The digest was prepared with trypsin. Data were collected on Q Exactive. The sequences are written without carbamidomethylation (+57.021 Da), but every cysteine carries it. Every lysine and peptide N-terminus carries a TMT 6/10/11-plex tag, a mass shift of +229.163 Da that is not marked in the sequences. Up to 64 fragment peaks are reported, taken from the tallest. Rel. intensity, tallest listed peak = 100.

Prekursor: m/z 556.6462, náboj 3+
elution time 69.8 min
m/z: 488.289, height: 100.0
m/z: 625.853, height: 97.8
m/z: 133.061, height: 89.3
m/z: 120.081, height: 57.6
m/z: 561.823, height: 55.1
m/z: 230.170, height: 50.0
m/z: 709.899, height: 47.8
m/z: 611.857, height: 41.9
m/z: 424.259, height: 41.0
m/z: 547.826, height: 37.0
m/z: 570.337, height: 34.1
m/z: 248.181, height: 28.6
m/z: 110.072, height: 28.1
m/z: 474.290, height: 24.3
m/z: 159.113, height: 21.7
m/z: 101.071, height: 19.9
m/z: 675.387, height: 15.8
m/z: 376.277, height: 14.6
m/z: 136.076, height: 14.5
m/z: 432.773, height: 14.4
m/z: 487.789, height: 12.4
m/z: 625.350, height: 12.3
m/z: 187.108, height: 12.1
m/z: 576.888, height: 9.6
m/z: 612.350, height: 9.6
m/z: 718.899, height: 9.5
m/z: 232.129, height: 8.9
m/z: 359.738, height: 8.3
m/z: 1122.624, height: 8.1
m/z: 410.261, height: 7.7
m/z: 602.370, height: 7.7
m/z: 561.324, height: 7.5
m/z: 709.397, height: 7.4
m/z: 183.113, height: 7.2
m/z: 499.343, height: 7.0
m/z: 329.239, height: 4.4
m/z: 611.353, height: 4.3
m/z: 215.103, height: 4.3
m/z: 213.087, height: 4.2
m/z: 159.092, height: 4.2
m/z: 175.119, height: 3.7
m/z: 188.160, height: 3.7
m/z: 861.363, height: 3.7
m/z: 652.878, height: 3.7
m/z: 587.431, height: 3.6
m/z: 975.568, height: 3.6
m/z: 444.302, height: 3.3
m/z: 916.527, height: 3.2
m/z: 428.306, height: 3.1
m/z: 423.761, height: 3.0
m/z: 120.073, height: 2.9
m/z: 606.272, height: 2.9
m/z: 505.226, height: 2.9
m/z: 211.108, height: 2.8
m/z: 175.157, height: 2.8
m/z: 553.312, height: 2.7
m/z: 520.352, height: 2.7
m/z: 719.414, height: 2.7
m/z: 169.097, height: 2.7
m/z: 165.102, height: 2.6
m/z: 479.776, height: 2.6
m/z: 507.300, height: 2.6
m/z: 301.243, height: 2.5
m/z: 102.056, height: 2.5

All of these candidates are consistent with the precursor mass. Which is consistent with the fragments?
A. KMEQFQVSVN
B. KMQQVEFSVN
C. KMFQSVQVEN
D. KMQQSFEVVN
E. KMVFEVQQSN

Choose A, KMEQFQVSVN. The matched b and y ions number 11 for A, 8 for B, 3 for C, 7 for D and 3 for E.

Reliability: near certain, 99%
Fragment assignments: 133.061 [y1 +N]; 232.129 [y2 +V]; 587.431 [b1 +K]; 359.738 [b2 2+ +M]; 424.259 [b3 2+ +E]; 975.568 [b4 +Q]; 488.289 [b4 2+]; 561.823 [b5 2+ +F]; 625.853 [b6 2+ +Q]; 675.387 [b7 2+ +V]; 718.899 [b8 2+ +S]; 215.103 [y2-NH3]; 479.776 [b4-NH3 2+]; 553.312 [b5-NH3 2+]; 709.899 [b8-H2O 2+]; 159.113 [VS-CO internal]; 169.097 [VS-H2O internal]; 187.108 [VS internal]; 101.071 [imm(Q)]; 102.056 [imm(E)]; 120.081 [imm(F)]; 230.170 [tag ion]